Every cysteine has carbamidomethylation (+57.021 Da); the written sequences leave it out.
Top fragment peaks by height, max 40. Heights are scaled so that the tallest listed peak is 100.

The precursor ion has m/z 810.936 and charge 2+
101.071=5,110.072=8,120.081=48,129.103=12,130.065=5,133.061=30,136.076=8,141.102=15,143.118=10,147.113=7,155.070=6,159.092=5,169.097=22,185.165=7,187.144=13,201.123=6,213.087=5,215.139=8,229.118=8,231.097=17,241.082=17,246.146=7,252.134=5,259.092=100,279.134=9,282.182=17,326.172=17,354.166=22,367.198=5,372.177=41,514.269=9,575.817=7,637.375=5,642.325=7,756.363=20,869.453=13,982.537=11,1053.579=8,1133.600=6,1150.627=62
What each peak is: 259.092 b2+ | 1150.627 y10+ | 120.081 imm. F | 372.177 b3+ | 169.097 internal-PA | 354.166 b3-H2O+ | 756.363 y6+ | 282.182 internal-PAL | 231.097 a2+ | 241.082 b2-H2O+ | 141.102 internal-PA-CO | 869.453 y7+ | 129.103 y1-H2O+ | 982.537 y8+ | 514.269 y4+ | 136.076 imm. Y | 1053.579 y9+ | 575.817 y10++ | 642.325 y5+ | 147.113 y1+ | 1133.600 y10-NH3+ | 101.071 imm. Q | 367.198 y3+
Proposed peptide: EEIVPALINQFGYK (near certain)
Matched intensity: 76% | Bonds covered: 11 of 13 | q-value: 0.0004 | Protein match: Large ribosomal subunit protein uL5 (rplE, A0A177N2X4) | Protein positions: 10-23 | Neutral mass: 1619.857 Da

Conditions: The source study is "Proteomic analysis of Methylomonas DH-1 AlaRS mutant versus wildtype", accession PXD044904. Sample from Methylomonas sp. Conditions of this sample: strain: DH-1; material: cells; medium: nitrate mineral salts medium with 20% methane. Enzymatic digestion was performed using trypsin. For these measurements the instrument was Q Exactive Plus and fragmentation was done by HCD.